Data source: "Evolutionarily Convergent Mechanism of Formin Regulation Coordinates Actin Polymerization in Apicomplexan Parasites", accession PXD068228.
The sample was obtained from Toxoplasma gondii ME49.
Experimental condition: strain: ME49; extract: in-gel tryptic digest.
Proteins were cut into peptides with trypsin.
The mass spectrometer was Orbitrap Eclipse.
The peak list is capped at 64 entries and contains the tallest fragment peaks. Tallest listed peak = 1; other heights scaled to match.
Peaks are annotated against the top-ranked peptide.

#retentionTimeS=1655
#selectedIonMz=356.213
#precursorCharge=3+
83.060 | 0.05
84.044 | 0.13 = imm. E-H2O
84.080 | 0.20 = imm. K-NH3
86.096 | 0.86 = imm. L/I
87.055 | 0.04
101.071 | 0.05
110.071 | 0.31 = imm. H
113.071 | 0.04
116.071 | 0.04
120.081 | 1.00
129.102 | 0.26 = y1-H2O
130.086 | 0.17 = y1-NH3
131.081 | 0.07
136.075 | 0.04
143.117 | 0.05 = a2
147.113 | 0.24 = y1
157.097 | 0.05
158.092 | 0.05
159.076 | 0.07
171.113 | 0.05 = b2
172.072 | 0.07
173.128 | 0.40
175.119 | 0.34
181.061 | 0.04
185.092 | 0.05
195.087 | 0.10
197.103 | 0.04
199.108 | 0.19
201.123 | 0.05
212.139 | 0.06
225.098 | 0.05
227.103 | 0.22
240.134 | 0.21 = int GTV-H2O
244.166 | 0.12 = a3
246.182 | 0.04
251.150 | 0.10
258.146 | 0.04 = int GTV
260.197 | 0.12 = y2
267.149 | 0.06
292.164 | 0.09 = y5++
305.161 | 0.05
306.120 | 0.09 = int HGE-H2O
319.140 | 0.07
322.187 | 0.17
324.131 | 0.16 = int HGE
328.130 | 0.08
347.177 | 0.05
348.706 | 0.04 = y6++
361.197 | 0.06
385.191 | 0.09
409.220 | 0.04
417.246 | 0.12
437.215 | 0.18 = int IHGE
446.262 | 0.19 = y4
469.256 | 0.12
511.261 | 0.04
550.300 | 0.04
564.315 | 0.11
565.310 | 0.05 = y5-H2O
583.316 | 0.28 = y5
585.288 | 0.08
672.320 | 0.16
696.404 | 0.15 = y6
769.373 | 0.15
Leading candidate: LGTVIHGELK - high
Mods: none; Calculated monoisotopic mass: 1065.6182 Da; Intensity explained: 46%; Cleavages seen: 6 of 9; Protein match: E3 UFM1-protein ligase 1-like N-terminal domain-containing protein (TGME49_222360, S8GU11); Residues: 157-166; Residues the ladder does not order: L1-G2, T3-V4, G7-E8